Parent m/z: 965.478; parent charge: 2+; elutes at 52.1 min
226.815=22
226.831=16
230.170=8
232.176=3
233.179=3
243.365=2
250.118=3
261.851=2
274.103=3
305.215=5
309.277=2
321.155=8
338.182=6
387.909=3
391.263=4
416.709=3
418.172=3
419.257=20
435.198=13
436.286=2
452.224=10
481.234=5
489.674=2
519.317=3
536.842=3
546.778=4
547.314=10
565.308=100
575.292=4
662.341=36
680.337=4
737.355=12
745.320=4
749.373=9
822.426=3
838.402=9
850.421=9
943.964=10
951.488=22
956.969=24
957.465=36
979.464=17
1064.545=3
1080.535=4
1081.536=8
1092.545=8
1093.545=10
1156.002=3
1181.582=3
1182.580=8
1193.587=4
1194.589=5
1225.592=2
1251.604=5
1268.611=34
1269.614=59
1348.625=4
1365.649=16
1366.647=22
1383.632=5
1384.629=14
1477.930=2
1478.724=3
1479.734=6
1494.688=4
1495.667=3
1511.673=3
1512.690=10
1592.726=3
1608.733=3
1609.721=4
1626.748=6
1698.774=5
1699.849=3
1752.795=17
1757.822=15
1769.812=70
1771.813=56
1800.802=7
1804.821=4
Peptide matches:
1. (+304.21)-NQDSTELTGDINYR | confident, 99%
Modified residues: a TMTpro tag on the N-terminus
Molecular formula: C74[13C]7H129N21[15N]2O31
Intensity explained: 53%
Bond coverage: 12 of 13
Protein match: Serine protein kinase (prkA, Q6MR70)
Location: 260-273
Taxon: Bdellovibrio bacteriovorus
Ions assigned: {"y4": 565.31, "prec-NH3(2+) isotope": 957.47, "b3": 662.34, "y11": 1268.61, "prec-NH3(2+)": 956.97, "b10 isotope": 1366.65, "y8": 951.49, "b1": 419.26, "b6": 979.46, "b10": 1365.65, "y3-NH3": 435.20, "y6": 737.36, "b7 isotope": 1093.55, "y3": 452.22, "b2": 547.31, "y7": 838.40, "b4": 749.37, "b5": 850.42, "y2-NH3": 321.16, "b7": 1092.55, "y2": 338.18, "cleaved tag": 305.22, "b8 isotope": 1194.59, "y12": 1383.63, "y9": 1080.54, "a1": 391.26, "b8": 1193.59, "y5": 680.34, "b10-NH3": 1348.63, "internal TGD": 274.10, "y10": 1181.58, "b11": 1478.72, "a2": 519.32, "a7": 1064.55, "a5": 822.43}

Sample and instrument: Source species: Bdellovibrio bacteriovorus HD100. Experimental condition: strain: HD100 and K-12 MG1655; material: cell pellet; genotype: wild type; medium: Ca/HEPES buffer. The proteins were cleaved with trypsin. Instrument: Orbitrap Fusion Lumos.